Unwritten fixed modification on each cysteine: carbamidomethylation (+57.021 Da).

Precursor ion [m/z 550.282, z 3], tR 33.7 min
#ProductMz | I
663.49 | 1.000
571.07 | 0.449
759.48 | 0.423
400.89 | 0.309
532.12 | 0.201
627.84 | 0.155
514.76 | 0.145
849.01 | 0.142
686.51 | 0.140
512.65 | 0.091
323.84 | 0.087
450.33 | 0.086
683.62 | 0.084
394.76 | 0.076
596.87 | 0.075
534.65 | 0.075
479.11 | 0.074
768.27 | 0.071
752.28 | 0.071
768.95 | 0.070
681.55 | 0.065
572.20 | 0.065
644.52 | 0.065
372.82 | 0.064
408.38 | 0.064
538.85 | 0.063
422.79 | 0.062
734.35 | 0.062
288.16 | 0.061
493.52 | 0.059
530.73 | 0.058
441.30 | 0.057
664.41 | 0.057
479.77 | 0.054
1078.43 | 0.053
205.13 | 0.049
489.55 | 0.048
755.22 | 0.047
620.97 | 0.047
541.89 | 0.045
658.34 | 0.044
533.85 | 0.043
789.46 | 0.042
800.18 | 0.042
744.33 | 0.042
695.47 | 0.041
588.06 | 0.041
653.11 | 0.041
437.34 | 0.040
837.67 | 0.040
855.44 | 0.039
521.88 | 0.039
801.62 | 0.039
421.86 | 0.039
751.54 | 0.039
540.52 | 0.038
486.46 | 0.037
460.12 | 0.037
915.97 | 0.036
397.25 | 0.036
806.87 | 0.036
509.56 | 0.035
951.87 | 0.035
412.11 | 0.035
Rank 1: M(+31.99)CAILLDTKGPEIR
ID confidence: probable
Elemental formula: C69H121N19O23S2 | Backbone bonds with an ion: 5 of 13 | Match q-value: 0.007 | Taxon: Trichococcus patagoniensis | Residues whose order the peaks leave open: M1-C2, L6-D7, T8-K9, G10-R14
Peaks accounted for: 323.84 -> b2; 394.76 -> b3; 400.89 -> y7²⁺; 514.76 -> y9²⁺; 571.07 -> y5; 572.20 -> y5 isotope; 620.97 -> b5; 627.84 -> y11²⁺; 663.49 -> y12²⁺; 800.18 -> y7; 849.01 -> b7; 1078.43 -> b9

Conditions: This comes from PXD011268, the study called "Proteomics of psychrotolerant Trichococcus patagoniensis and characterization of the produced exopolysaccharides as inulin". The sample was taken from Trichococcus patagoniensis. Conditions of this sample: strain: DSM 18806T; material: cells; treatment: growth at 0 °C; extract: French press lysate, in-gel tryptic digest; fraction: gel slice b. The peptides result from digestion with trypsin. Instrument: LTQ Orbitrap; fragmentation: CID. MS2 resolution: low (0.5 m/z tolerance).